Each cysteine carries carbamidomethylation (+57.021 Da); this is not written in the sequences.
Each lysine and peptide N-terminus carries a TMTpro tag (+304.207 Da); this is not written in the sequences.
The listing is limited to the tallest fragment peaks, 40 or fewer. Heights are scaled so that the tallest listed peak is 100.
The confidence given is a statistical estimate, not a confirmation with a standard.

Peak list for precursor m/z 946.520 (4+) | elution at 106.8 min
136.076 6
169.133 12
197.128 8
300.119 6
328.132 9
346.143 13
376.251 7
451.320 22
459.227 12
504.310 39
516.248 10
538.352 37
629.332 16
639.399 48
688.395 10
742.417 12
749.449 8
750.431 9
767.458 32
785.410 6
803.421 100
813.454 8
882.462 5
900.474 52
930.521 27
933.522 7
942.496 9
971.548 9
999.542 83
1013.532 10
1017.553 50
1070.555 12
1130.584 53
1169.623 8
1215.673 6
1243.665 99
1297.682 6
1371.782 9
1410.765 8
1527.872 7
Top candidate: AQPSDPVMLPTM(ox)IGLLAEAGVQLLSYQTSK
Conf.: confident, 99%
Modified residues: oxidation on M12; Calculated monoisotopic mass: 3782.0495 Da; Share of listed intensity explained: 91%; Bonds covered: 16 of 29; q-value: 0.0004; Organism: Rattus norvegicus; Measured neutral mass: 3782.051 Da
Ion assignments:
imm. Y 136.076
internal PV-CO 169.133
internal PV 197.128
internal PSD 300.119
internal PTM(ox)-H2O 328.132
internal PTM(ox) 346.143
b1 376.251
y1 451.320
internal LPTM(ox) 459.227
b2 504.310
internal PTM(ox)IG 516.248
y2 538.352
internal PTM(ox)IGL 629.332
y3 639.399
b4 688.395
y4-H2O 749.449
y4-NH3 750.431
y4 767.458
b5-H2O 785.410
b5 803.421
b6-H2O 882.462
b6 900.474
y5 930.521
a7 971.548
b7 999.542
y6 1017.553
b8 1130.584
a9 1215.673
b9 1243.665
y9 1371.782
y11 1527.872

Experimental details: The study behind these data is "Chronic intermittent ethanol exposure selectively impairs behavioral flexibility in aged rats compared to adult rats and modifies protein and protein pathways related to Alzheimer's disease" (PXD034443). organism=Rattus norvegicus. Recorded for this sample: material: hippocampus; time: young adult (8 weeks old at start); tmt mix: ethanol gavage and water gavage rats; fraction: 18. Proteolysis was carried out with trypsin. Spectra from Q Exactive HF.